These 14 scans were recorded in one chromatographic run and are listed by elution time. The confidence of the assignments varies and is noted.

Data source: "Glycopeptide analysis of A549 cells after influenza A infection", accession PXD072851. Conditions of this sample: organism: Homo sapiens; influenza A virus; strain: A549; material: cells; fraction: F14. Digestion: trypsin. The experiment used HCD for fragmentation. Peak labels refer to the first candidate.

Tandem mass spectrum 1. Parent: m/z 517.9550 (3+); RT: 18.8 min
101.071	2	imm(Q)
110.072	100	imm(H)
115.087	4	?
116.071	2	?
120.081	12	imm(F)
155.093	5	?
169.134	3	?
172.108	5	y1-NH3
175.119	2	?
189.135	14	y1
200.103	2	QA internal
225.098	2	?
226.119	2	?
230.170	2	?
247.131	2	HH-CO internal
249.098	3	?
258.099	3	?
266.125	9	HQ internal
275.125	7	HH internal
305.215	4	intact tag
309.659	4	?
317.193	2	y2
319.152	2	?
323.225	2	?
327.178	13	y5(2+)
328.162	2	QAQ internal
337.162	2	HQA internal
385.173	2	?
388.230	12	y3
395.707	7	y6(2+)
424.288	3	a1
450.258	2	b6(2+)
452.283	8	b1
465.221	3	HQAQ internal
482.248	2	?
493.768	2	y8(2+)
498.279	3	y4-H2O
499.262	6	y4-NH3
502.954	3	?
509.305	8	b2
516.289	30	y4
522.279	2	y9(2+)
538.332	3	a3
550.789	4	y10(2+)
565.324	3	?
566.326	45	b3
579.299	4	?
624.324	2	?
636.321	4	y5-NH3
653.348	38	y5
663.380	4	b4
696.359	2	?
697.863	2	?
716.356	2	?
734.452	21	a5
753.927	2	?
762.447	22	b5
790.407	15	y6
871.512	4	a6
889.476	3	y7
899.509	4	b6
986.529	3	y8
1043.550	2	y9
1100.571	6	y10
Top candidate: (tmtpro)-FGGPVHHQAQR(me) (0.90)
Chemical formula: C63[13C]7H107N21[15N]2O17 | Matched intensity: 88%

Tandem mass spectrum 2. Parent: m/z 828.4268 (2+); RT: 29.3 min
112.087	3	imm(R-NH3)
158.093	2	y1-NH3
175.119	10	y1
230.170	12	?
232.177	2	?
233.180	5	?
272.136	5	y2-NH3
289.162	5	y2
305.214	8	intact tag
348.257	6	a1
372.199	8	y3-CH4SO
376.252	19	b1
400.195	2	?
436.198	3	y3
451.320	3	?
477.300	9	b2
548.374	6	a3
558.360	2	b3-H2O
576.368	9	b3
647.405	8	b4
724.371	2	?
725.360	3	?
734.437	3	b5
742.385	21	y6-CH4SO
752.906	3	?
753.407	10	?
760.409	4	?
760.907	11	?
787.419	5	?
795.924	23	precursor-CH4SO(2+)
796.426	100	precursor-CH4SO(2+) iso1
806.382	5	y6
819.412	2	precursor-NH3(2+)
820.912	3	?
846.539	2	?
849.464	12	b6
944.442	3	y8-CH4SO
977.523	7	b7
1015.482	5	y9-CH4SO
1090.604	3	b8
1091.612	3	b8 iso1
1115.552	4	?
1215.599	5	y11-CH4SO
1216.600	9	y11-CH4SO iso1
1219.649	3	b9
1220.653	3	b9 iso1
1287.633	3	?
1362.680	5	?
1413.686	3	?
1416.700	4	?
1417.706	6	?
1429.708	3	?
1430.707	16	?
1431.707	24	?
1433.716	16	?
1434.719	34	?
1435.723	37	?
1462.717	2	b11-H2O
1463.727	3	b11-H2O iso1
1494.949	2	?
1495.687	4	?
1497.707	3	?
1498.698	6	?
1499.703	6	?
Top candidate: (tmtpro)-ATVASDQIEM(ox)NR at M+1 (0.99)
Chemical formula: C61[13C]7H116N18[15N]2O25S | Matched intensity: 56%

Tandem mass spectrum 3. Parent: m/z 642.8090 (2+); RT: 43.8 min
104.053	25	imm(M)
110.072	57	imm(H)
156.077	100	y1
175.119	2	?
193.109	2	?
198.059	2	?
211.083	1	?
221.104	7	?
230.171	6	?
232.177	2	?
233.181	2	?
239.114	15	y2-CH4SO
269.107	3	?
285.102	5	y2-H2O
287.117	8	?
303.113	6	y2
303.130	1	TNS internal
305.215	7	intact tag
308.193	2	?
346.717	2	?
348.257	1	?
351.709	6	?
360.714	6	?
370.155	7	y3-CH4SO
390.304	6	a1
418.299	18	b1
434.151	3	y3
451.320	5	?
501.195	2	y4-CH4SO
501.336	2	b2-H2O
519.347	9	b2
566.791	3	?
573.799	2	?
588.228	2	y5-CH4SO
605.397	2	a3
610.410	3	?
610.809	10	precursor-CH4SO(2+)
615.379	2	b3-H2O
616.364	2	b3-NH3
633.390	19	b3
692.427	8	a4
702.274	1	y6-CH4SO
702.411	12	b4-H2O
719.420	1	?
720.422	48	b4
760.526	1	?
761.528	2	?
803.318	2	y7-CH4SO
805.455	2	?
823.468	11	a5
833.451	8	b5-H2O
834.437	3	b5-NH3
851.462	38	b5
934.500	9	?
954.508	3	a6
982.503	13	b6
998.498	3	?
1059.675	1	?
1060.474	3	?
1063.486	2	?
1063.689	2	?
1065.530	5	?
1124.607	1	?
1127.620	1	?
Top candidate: (tmtpro)-LTNSMMM(ox)H (0.85); alternatively (tmtpro)-LTNSMM(ox)MH (0.15)
Chemical formula: C46[13C]7H90N12[15N]2O16S3 | Matched intensity: 82%

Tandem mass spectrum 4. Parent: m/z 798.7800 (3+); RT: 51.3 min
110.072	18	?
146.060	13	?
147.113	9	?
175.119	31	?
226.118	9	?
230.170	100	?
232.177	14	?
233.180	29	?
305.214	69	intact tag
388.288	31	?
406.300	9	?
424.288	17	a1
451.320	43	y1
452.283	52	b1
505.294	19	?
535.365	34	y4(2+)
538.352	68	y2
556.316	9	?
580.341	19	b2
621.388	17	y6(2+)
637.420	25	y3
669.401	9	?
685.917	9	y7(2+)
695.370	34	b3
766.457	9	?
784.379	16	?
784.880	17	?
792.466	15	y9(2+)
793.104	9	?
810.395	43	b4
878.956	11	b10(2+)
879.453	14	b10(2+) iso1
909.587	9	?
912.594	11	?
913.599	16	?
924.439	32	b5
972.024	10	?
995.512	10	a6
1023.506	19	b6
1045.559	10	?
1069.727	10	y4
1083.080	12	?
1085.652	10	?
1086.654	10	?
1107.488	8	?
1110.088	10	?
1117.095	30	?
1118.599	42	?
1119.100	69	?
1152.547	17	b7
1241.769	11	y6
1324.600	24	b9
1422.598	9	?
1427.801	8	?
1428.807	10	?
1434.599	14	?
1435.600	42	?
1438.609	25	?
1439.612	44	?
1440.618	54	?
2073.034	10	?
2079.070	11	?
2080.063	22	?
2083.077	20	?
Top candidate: (tmtpro)-FQDDNVEGDK(tmtpro)VSK(tmtpro) at M+1 (0.99)
Chemical formula: C86[13C]21H172N20[15N]6O34 | Matched intensity: 41%

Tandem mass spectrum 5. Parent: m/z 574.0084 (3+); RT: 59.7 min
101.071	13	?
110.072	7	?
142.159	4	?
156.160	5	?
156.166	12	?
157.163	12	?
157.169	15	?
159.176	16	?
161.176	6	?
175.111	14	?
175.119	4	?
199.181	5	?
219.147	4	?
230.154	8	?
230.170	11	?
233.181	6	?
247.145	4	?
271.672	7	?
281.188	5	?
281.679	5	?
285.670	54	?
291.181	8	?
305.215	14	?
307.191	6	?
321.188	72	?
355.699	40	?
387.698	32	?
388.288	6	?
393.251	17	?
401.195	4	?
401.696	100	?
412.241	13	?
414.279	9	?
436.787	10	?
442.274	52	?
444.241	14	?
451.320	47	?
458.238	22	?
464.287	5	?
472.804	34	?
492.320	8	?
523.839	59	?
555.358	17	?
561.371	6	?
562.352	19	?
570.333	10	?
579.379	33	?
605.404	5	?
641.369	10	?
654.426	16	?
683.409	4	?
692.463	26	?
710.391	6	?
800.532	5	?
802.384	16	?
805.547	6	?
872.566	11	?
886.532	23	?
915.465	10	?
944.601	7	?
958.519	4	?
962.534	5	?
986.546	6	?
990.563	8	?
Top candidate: unknown

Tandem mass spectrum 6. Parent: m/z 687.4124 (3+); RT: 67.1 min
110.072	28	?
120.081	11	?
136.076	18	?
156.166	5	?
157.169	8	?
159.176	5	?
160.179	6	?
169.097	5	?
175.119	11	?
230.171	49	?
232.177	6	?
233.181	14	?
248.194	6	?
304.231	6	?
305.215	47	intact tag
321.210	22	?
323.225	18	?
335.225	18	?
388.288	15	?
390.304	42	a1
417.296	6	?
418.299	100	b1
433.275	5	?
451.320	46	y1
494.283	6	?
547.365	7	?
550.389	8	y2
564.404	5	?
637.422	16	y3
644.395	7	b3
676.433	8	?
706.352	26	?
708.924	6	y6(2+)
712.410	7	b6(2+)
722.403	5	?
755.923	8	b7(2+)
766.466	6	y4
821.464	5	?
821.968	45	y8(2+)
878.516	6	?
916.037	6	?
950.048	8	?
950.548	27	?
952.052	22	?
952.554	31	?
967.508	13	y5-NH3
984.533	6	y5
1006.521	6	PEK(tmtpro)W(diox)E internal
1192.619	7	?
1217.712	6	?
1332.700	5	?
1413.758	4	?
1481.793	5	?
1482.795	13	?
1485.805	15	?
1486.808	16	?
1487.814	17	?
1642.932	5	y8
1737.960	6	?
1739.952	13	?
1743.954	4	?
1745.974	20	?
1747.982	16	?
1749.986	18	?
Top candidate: (tmtpro)-LPEK(tmtpro)W(diox)ESVK(tmtpro) (0.90)
Chemical formula: C76[13C]21H157N15[15N]6O26 | Matched intensity: 38%

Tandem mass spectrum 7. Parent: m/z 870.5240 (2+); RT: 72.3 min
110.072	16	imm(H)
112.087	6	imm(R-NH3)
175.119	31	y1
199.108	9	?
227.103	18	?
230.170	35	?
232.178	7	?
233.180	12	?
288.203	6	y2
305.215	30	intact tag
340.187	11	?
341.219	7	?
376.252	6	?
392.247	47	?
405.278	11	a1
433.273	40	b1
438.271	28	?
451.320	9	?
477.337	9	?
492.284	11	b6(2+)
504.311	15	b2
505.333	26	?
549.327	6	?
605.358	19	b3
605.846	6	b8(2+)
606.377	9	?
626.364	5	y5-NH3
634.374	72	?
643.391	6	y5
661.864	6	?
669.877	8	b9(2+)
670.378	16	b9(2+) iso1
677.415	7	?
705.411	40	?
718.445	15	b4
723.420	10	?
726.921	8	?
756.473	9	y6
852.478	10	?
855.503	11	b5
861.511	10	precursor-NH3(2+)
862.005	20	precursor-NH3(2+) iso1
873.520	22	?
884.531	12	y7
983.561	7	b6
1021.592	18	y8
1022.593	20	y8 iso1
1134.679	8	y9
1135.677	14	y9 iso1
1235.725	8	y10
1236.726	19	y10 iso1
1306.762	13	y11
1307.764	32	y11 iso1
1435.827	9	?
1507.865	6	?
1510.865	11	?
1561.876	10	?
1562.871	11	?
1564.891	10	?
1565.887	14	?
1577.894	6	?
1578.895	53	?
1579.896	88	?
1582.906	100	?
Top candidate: (tmtpro)-QATLHQLNQILR at M+1 (0.90)
Chemical formula: C70[13C]7H132N22[15N]2O21 | Matched intensity: 38%

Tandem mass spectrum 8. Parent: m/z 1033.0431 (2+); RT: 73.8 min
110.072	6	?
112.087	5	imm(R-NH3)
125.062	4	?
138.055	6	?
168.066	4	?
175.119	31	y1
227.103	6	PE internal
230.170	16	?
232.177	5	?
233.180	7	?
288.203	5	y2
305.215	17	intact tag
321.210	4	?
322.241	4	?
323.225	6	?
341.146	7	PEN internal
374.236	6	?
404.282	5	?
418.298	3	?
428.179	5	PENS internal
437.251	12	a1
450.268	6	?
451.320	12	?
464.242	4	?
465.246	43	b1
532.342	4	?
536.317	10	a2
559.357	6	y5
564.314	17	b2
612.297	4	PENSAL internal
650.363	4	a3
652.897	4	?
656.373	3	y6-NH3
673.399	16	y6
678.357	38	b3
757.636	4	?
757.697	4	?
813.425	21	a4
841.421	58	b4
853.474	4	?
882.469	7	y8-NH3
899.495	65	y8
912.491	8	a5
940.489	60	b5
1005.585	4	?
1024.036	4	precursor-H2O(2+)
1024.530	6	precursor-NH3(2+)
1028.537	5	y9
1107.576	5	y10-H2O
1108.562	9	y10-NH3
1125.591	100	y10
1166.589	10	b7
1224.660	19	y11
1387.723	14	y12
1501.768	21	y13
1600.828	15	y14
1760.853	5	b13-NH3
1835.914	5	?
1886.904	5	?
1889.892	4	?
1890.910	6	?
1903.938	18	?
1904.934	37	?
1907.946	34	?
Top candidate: (tmtpro)-C(cam)VNYVPEPENSALLR (0.99)
Chemical formula: C84[13C]7H146N22[15N]2O28S | Matched intensity: 74%

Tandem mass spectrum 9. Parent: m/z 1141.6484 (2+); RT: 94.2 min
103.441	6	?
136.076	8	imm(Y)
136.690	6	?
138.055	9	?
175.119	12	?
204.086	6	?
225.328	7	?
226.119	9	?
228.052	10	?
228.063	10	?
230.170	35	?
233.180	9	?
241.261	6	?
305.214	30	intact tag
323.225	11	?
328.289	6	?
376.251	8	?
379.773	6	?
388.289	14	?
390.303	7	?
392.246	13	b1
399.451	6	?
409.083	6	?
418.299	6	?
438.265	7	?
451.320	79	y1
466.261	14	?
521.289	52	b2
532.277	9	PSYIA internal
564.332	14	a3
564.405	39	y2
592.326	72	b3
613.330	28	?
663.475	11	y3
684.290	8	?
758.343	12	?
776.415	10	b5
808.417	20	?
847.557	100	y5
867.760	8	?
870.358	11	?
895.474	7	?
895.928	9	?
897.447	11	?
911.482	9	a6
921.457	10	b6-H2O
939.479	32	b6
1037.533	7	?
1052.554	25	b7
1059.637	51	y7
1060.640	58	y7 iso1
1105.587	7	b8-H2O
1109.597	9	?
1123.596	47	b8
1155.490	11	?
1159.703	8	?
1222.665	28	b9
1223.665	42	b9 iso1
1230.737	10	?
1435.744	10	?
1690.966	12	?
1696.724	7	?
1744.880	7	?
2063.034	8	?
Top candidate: (tmtpro)-SEAPSYIAVPDPSVLK(tmtpro) at M+1 (0.99)
Chemical formula: C92[13C]14H171N19[15N]4O31 | Matched intensity: 64%

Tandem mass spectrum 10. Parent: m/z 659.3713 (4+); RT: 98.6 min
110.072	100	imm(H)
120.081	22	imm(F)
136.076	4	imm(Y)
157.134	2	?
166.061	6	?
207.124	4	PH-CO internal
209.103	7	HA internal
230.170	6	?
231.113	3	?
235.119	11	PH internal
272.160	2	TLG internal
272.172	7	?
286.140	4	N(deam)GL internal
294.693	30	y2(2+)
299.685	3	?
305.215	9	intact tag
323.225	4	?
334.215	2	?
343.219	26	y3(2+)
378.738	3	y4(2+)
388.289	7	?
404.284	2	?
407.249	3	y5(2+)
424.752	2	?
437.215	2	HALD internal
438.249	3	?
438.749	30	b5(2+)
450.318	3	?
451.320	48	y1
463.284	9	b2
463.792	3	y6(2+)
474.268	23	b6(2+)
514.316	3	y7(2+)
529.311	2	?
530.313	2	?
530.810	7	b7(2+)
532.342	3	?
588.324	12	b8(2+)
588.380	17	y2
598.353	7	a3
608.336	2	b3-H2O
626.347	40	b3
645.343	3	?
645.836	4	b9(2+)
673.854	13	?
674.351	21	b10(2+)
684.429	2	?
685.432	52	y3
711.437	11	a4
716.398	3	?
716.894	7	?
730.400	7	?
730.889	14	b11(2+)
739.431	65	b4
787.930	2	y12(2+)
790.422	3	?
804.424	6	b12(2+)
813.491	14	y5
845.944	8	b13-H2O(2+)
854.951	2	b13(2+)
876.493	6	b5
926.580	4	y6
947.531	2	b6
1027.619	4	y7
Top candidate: (tmtpro)-GTYIHALDN(deam)GLFTLGAPHK(tmtpro) (0.95)
Chemical formula: C109[13C]14H190N26[15N]4O33 | Matched intensity: 87%

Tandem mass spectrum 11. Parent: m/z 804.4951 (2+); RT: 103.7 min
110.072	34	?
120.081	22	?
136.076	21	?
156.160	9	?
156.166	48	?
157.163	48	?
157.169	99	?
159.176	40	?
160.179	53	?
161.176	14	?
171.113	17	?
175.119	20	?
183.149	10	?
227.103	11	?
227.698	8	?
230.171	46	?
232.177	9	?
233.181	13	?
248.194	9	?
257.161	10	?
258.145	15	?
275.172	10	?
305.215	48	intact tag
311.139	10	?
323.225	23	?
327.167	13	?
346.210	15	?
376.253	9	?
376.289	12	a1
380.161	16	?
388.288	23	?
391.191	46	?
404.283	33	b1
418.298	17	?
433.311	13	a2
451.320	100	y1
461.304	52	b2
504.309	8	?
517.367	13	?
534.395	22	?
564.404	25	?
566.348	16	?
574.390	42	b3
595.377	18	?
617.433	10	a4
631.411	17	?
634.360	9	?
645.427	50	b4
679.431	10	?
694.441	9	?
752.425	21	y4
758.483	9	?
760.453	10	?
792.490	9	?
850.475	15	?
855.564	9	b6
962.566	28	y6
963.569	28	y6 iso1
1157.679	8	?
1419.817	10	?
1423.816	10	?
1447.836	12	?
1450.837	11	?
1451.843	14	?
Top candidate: (tmtpro)-VGLAPLPGM(ox)K(tmtpro) at M+1 (0.95); alternatively (tmtpro)-VGLAPLP(ox)GMK(tmtpro) at M+1 (0.05)
Chemical formula: C61[13C]14H129N13[15N]4O18S | Matched intensity: 31%

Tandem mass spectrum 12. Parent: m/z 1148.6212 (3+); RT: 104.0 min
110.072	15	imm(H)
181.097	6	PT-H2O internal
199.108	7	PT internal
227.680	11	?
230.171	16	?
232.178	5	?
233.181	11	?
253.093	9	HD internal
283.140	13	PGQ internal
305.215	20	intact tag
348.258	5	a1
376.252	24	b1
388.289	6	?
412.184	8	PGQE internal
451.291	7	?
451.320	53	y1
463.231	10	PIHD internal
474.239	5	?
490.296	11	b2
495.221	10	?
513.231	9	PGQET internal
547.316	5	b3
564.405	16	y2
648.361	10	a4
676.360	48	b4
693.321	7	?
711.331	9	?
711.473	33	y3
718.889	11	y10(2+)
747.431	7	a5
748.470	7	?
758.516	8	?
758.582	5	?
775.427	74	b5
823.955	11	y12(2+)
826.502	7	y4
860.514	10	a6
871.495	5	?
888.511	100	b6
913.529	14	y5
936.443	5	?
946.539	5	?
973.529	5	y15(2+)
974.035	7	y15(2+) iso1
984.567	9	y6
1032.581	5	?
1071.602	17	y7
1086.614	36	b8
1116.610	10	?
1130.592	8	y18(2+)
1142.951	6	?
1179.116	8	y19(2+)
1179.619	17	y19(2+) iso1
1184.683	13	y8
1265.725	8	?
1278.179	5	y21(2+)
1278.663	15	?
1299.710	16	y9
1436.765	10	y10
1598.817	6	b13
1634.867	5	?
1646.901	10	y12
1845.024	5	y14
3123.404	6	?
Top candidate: (tmtpro)-ANGEVLPTPGQETPTPIHDLSASDFLK(tmtpro) at M+1 (0.99)
Chemical formula: C141[13C]14H246N34[15N]4O49 | Matched intensity: 80%

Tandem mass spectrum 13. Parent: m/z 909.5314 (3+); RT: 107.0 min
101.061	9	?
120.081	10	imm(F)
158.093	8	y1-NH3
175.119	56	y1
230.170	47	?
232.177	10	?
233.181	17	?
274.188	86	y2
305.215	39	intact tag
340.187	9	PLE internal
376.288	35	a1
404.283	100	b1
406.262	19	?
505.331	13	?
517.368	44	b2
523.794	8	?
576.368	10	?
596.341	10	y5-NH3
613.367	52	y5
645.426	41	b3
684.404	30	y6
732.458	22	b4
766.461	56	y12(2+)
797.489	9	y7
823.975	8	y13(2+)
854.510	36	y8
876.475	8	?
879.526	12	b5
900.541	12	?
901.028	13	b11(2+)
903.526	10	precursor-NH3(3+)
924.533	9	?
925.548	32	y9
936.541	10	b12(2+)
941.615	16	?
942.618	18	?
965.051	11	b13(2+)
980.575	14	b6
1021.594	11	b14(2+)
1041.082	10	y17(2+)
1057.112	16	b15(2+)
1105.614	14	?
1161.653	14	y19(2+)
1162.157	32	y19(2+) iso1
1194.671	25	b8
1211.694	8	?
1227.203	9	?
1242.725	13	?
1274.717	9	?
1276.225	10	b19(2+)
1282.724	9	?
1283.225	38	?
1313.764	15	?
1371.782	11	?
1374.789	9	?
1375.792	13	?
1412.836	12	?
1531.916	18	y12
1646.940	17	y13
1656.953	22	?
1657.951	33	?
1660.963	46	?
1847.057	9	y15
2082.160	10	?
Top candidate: (tmtpro)-VLQSFTVDSSK(tmtpro)AGLAPLEVR at M+1 (0.99)
Chemical formula: C110[13C]14H207N27[15N]4O36 | Matched intensity: 66%

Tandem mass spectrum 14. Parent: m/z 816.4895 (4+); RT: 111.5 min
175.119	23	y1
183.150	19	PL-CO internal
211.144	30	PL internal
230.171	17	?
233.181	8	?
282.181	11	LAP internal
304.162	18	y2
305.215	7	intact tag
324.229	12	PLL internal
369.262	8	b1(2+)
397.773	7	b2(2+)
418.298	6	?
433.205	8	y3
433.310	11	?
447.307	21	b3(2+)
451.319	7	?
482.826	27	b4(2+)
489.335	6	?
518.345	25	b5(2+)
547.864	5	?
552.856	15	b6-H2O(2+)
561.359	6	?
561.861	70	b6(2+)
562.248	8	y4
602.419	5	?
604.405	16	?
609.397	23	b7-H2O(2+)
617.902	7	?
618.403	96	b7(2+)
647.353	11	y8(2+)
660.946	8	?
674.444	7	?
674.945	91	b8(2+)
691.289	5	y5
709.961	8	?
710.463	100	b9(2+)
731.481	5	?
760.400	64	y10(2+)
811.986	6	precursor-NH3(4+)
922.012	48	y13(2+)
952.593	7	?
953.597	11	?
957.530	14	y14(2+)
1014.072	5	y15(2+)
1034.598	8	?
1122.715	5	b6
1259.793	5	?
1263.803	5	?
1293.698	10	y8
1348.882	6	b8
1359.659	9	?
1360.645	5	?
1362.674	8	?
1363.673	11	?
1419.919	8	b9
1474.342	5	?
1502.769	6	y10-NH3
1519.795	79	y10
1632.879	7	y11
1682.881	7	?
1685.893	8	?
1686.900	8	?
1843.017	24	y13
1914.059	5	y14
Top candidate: (tmtpro)-K(tmtpro)GVAASLLAPLLPEGIK(tmtpro)EEEER at M+1 (0.99)
Chemical formula: C128[13C]21H252N30[15N]6O43 | Matched intensity: 81%